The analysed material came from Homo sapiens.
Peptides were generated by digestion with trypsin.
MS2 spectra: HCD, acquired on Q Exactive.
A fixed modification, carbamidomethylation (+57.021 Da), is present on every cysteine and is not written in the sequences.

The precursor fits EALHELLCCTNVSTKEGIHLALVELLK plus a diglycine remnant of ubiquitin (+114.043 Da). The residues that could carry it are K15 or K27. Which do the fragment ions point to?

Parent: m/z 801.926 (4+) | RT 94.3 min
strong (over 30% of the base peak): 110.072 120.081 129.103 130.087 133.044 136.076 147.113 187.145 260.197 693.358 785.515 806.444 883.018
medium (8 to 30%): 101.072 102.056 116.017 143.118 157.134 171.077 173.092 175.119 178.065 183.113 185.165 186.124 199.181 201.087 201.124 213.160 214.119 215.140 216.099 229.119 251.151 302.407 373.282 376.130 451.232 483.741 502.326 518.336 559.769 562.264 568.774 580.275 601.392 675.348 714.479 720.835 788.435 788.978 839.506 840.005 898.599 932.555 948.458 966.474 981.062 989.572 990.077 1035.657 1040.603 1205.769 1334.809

Localized to K15: EALHELLCCTNVSTK(gg)EGIHLALVELLK. y1 at 147.113, y3^2 at 187.145 and y2 at 260.197 can be explained by K15 but not by K27.

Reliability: 99%
Annotation: 102.056 (a1), 110.072 (H immonium), 129.103 (y1-H2O), 130.087 (y1-NH3), 133.044 (C(cam) immonium), 147.113 (y1), 173.092 (a2), 185.165 (internal-LV-CO), 186.124 (internal-NV-CO), 187.145 (y3^2), 201.087 (b2), 201.124 (internal-VE-CO), 213.160 (internal-LV), 214.119 (internal-NV), 216.099 (internal-TN), 229.119 (internal-VE), 251.151 (internal-LH), 260.197 (y2), 373.282 (y3), 376.130 (internal-CTN), 451.232 (b4), 483.741 (b8^2), 502.326 (y4), 518.336 (y9^2), 562.264 (b5-H2O), 580.275 (b5), 601.392 (y5), 675.348 (b6-H2O), 693.358 (b6), 714.479 (y6), 720.835 (b12^2), 785.515 (y7), 788.435 (b7-H2O), 788.978 (y13^2), 806.444 (b7), 839.506 (y14^2), 840.005 (y14^2 M+1), 883.018 (y15^2), 898.599 (y8), 932.555 (y16^2), 948.458 (b8-H2O), 966.474 (b8), 981.062 (y17-NH3^2), 989.572 (y17^2), 990.077 (y17^2 M+1), 1035.657 (y9), 1205.769 (y11), 1334.809 (y12)